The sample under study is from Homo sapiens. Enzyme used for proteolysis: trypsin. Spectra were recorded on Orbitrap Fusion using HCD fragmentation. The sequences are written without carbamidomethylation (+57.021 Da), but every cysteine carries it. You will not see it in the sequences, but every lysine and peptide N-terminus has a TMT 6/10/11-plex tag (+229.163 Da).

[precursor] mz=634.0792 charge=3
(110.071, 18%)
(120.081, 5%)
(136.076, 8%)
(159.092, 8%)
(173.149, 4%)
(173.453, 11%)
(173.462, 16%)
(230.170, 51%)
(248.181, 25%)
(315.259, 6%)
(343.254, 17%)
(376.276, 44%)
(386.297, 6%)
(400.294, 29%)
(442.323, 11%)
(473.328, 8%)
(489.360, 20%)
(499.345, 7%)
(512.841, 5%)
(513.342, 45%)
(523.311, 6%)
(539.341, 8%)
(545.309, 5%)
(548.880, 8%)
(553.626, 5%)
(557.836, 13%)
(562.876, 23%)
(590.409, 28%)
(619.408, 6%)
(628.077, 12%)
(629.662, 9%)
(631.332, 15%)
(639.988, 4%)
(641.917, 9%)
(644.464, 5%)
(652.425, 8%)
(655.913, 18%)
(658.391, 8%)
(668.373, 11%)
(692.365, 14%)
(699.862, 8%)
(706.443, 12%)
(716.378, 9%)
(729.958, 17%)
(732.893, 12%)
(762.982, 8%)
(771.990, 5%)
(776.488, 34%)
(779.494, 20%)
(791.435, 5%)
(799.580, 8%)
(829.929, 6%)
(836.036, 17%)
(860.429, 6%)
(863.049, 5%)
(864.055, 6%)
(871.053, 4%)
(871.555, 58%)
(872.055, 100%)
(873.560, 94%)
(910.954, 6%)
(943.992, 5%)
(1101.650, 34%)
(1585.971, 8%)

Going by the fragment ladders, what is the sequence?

The precursor ion (m/z 634.0792, charge 3+) has a neutral mass of 1899.216 Da.

In the y series, reading runs from the C-terminus and begins at water plus a proton (19.018):
y1 376.276: +357.258 = K(+229.16)
y2 489.360: +113.084 = L/I
y3 590.409: +101.049 = T
y4 776.488: +186.079 = W
y ion 1101.650: +325.162 = an open gap
End of the y ladder to MH+: 798.57 = an open gap

Here is the b series, read from the N-terminus and starting from a proton (1.007):
b1 343.254: +342.247 = L/I with the terminal +229.16
b2 442.323: +99.069 = V
b3 799.580: +357.257 = K(+229.16)

Sequence with mass gaps: LVK{325.162}WTLK. Any L could be I.

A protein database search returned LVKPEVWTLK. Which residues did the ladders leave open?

- PEV: calculated 325.164, observed 325.162
Peptide mass: 1899.217 Da (calculated).

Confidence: 0.99
Annotation: y1 376.276; y2 489.360; y3 590.409; y4 776.488; y7 1101.650; y8 2+ 729.958; y9 2+ 779.494; b1 343.254; b2 442.323; b3 799.580; b3 2+ 400.294; b5 2+ 513.342; b6 2+ 562.876; b7 2+ 655.913; b8 2+ 706.443; b9 2+ 762.982; a1 315.259; prec-H2O 3+ 628.077; imm. W 159.092; tag ion 230.170